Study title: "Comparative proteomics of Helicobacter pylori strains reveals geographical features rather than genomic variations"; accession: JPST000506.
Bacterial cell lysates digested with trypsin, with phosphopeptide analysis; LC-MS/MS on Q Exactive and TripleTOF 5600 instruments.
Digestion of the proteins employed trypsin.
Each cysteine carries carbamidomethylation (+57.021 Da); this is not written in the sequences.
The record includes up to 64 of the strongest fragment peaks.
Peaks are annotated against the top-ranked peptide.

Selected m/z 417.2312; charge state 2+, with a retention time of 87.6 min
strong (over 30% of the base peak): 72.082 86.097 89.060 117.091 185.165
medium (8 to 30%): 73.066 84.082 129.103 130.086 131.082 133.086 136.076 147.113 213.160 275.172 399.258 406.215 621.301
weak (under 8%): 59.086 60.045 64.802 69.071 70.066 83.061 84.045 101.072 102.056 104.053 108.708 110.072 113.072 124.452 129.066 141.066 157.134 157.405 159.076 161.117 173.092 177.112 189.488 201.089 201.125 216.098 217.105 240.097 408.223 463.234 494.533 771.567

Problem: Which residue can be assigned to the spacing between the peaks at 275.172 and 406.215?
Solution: The separation is 131.043, consistent with methionine (M) at residue mass 131.040.

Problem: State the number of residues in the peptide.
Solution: 8 residues long.

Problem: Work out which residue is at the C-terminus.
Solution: Lysine (K).

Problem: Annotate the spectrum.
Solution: {"72.082": "imm. V", "185.165": "a(2)", "86.097": "imm. L/I", "129.103": "y(1)-H2O", "147.113": "y(1)", "213.160": "b(2)", "275.172": "y(3)", "406.215": "y(4)", "84.082": "imm. K-NH3", "621.301": "y(6)", "130.086": "y(1)-NH3", "84.045": "imm. Q-NH3", "216.098": "internal SQ", "60.045": "imm. S", "101.072": "imm. Q", "104.053": "imm. M", "408.223": "p-H2O²⁺", "129.066": "internal GA", "201.125": "y(2)-NH3"}

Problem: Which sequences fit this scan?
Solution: {"VLSQMGAK": 0.85}

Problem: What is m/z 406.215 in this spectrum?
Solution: The peak at m/z 406.215 comes from y(4), that is, the last 4 residues (MGAK), charge 1+.